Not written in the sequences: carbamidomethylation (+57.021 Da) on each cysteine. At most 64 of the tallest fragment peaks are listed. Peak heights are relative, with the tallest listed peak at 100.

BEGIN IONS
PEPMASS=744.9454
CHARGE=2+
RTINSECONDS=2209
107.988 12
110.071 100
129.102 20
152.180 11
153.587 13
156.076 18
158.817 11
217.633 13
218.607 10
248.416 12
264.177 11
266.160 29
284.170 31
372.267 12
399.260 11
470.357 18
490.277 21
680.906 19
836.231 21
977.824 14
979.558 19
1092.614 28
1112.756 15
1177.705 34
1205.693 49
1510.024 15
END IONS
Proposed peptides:
* ETIRPAPTLILHK	low
Fragment annotation:
m/z 110.071: imm. H
m/z 284.170: y2
m/z 266.160: y2-H2O
m/z 490.277: b9++
m/z 129.102: y1-H2O
m/z 979.558: b9

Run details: The sample was obtained from Nitrospira moscoviensis. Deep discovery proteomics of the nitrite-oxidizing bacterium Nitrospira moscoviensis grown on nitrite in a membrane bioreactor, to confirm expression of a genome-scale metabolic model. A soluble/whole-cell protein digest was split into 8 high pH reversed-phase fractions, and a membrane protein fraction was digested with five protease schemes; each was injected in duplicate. Experimental condition: run type: fraction series; strain: M-1; genome: NZ_CP011801.1; material: cells; medium: NOB mineral salts medium with nitrite; setting: membrane bioreactor, steady state; extract: soluble protein fraction, high pH reversed-phase fractionated; fraction: high pH fraction 6. Proteolysis was carried out with trypsin. The spectra were recorded on Q Exactive.